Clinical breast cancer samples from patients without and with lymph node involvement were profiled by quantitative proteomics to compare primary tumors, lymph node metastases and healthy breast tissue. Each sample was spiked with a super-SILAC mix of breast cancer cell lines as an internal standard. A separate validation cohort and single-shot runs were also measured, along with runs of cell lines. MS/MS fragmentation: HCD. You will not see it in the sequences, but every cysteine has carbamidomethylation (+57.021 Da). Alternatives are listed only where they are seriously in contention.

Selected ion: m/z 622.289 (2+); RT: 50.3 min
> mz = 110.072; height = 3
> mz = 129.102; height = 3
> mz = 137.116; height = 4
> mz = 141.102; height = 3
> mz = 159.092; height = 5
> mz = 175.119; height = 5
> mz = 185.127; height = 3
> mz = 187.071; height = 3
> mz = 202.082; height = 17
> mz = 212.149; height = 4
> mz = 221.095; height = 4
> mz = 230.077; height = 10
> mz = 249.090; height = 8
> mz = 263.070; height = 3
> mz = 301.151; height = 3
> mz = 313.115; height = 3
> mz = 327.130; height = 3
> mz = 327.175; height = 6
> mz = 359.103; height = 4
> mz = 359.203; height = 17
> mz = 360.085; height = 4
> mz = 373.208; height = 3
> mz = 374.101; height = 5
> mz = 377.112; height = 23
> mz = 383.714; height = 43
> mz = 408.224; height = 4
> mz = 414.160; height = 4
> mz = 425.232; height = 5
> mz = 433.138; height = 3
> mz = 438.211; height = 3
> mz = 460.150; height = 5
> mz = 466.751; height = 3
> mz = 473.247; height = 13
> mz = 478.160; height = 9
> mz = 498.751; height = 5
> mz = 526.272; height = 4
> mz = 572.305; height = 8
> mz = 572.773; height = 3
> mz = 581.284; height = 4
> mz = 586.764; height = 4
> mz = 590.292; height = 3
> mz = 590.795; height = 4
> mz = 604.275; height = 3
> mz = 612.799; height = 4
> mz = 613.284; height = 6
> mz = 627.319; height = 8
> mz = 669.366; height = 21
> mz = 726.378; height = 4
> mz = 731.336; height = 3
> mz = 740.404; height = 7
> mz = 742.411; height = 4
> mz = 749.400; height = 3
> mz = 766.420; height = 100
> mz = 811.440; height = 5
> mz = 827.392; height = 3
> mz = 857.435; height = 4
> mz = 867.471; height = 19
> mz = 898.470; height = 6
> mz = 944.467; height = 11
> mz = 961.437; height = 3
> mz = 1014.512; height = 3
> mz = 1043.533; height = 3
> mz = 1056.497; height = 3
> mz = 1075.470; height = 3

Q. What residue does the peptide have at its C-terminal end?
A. Arginine, R.

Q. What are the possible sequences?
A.
1. NDM(ox)TPPVNPSR: confident

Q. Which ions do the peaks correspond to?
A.
175.119: y1
359.203: y3
473.247: y4
669.366: y6
766.420: y7
383.714: y7 2+
867.471: y8
1014.512: y9
230.077: b2
377.112: b3
478.160: b4
749.400: y7-NH3
425.232: y8-H2O 2+
498.751: y9-H2O 2+
313.115: b3-CH4SO
359.103: b3-H2O
360.085: b3-NH3
414.160: b4-CH4SO
460.150: b4-H2O
202.082: a2
590.292: prec-CH4SO 2+
613.284: prec-H2O 2+
221.095: internal-M(ox)T-CO
249.090: internal-M(ox)T
263.070: internal-DM(ox)
408.224: internal-PPVN
590.795: prec-CH4SO 2+ isotope